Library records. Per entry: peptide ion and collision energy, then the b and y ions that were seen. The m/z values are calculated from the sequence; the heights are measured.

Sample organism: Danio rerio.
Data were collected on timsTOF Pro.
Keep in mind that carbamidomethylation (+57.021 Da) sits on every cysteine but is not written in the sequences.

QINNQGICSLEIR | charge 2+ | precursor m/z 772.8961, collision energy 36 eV
288.203	40 <y2>
356.193	45 <b3>
417.246	74 <y3>
470.236	9 <b4>
530.330	27 <y4>
598.294	9 <b5>
617.362	78 <y5>
655.316	26 <b6>
768.400	25 <b7>
777.392	70 <y6>
890.476	41 <y7>
928.431	29 <b8>
947.498	100 <y8>
1075.556	42 <y9>
1128.547	46 <b10>
1189.599	21 <y10>
1303.642	28 <y11>

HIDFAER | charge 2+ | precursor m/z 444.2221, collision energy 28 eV
251.150	5 <b2>
304.162	13 <y2>
366.177	16 <b3>
375.199	15 <y3>
513.246	6 <b4>
522.267	68 <y4>
584.283	19 <b5>
637.294	100 <y5>
750.378	66 <y6>

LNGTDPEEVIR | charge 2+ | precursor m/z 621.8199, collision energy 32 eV
228.134	35 <b2>
285.156	5 <b3>
288.203	13 <y2>
386.203	21 <b4>
387.271	22 <y3>
501.230	12 <b5>
516.314	20 <y4>
645.357	29 <y5>
727.326	26 <b7>
742.409	80 <y6>
856.368	5 <b8>
857.436	100 <y7>
955.437	25 <b9>
958.484	15 <y8>
1015.505	29 <y9>
1129.548	23 <y10>